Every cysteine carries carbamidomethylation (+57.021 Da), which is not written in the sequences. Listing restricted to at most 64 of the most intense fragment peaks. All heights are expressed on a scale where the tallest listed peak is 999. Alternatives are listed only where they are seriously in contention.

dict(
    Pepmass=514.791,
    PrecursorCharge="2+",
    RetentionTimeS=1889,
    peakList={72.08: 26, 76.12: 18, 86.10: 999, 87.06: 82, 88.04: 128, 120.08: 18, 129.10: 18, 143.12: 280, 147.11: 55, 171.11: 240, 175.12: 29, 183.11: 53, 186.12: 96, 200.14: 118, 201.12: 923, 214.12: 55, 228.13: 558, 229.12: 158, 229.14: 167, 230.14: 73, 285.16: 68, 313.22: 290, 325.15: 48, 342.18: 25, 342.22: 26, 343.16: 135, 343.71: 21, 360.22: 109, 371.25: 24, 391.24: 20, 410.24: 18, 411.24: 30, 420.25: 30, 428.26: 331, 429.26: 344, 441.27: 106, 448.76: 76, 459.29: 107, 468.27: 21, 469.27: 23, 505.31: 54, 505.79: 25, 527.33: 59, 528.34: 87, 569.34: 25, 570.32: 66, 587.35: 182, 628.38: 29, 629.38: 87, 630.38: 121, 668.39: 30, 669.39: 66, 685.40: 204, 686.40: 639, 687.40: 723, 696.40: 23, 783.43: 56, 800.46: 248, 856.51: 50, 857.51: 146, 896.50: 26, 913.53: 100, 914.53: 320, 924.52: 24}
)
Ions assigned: 147.11 y1 +K, 360.22 y3 +NV, 459.29 y4 +V, 587.35 y5 +Q, 343.71 y6²⁺ +V, 800.46 y7 +N, 229.12 b2 +DL, 343.16 b3 +N, 129.10 y1-H2O, 570.32 y5-NH3, 669.39 y6-NH3, 783.43 y7-NH3, 448.76 y8-NH3²⁺, 325.15 b3-H2O, 88.04 a1, 201.12 a2, 342.18 internal NVQ, 72.08 immonium V, 86.10 immonium L/I, 87.06 immonium N
Assignment: DLNVQVNVK
Probability: 99%
Other candidates: -
Mods: none
Formula: C44H77N13O15
Calculated monoisotopic mass: 1027.5662 Da
Matched intensity: 38%
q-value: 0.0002
Precursor neutral mass: 1027.567 Da
Residues whose order the peaks leave open: D1-L2, N7-V8

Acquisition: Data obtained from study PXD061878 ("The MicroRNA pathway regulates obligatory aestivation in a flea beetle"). The origin of the sample is Psylliodes chrysocephalus. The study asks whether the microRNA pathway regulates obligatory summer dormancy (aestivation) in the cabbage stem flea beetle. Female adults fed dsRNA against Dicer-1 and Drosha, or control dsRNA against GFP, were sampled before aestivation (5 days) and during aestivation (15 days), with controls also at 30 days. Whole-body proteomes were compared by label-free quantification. Conditions of this sample: material: whole body, adult females (pool of 4). Proteins were subjected to digestion with trypsin. Acquisition: HCD on Q Exactive.